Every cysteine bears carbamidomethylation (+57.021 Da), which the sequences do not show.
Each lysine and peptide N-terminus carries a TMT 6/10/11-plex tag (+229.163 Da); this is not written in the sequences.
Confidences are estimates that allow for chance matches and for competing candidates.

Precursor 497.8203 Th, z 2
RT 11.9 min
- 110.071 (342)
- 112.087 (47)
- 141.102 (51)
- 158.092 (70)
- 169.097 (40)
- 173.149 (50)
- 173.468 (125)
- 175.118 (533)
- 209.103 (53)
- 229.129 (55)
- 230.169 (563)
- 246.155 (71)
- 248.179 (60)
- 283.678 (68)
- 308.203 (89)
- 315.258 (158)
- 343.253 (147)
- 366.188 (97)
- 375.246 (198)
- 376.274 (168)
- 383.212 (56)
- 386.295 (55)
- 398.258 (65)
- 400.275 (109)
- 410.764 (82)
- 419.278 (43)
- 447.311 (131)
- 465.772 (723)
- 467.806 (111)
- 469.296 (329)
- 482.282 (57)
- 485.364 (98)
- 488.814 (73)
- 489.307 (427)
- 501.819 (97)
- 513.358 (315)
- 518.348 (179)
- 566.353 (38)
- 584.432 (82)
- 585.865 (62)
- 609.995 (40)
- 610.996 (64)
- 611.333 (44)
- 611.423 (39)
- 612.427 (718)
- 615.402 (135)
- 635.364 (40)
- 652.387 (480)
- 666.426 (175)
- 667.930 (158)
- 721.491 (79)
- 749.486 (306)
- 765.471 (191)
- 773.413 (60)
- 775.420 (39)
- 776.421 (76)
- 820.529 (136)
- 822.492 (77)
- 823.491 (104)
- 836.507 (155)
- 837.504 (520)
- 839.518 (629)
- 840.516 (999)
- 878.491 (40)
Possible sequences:
#1 IGIVHAR (0.99)
PTMs: only the fixed ones | Chemical formula: C42[13C]4H80N13[15N]O10 | Calculated mass: 993.6286 Da | Share of listed intensity explained: 47% | Backbone bonds with an ion: 6 of 6 | Organism: Chaetomium thermophilum
Annotation:
m/z 612.427: b4
m/z 230.169: intact tag
m/z 175.118: y1
m/z 652.387: y6
m/z 489.307: p-NH3^2
m/z 110.071: Imm-H
m/z 513.358: b3
m/z 749.486: b5
m/z 375.246: b5^2
m/z 315.258: a1
m/z 343.253: b1
m/z 820.529: b6
m/z 400.275: b2
m/z 485.364: a3
m/z 366.188: y3-NH3
m/z 584.432: a4
m/z 410.764: b6^2
m/z 721.491: a5
m/z 488.814: p-H2O^2
m/z 246.155: y2
m/z 158.092: y1-NH3
m/z 482.282: y4
m/z 383.212: y3
m/z 229.129: y2-NH3
m/z 112.087: Imm-R-NH3
m/z 635.364: y6-NH3

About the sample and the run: The origin of the sample is Thermochaetoides thermophila. The sample: strain: CGMCC 3.17990; material: mycelium; medium: CCM medium; time: 3 days growth; temperature: 30, 50 and 55 °C mixed in one TMT set; fraction: 12. Digestion was done with trypsin. Mass spectrometer: Q Exactive Plus. Fragmentation method: HCD.